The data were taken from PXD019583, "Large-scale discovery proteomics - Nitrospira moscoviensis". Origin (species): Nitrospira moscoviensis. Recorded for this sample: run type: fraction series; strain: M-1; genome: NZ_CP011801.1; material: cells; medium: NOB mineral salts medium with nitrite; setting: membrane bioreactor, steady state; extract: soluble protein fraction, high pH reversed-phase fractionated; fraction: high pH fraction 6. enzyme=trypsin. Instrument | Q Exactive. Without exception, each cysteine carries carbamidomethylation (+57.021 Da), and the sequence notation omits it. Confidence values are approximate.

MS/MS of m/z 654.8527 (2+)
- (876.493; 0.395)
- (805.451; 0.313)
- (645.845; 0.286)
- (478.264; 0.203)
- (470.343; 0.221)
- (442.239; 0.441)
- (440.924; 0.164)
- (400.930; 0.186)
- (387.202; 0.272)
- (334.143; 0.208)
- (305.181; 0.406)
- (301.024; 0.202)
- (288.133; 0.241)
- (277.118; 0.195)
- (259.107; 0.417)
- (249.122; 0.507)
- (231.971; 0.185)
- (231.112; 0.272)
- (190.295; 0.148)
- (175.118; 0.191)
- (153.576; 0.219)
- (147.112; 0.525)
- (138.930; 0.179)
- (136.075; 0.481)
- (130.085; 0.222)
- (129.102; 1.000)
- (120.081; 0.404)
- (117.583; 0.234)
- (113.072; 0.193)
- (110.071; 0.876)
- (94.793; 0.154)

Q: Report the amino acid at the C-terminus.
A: Lysine, K.

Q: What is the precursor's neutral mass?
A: By the relation M = (m/z − 1.00728) × 2, M is 1307.691 Da.

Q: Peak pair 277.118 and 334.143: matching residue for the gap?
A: That is a gap of 57.025, so it matches glycine (G) (residue mass 57.021).

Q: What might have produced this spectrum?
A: EFGVAHLIHSAK (confidence 0.99)

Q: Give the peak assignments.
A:
147.112  y1+ +K
305.181  y3+ +SA
442.239  y4+ +H
876.493  y8+
277.118  b2+ +EF
334.143  b3+ +G
129.102  y1-H2O+
130.085  y1-NH3+
259.107  b2-H2O+
249.122  a2+
645.845  parent-H2O++
110.071  imm(H)
120.081  imm(F)

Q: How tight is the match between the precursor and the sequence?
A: Calc. m/z 654.8566, error -5.9 ppm.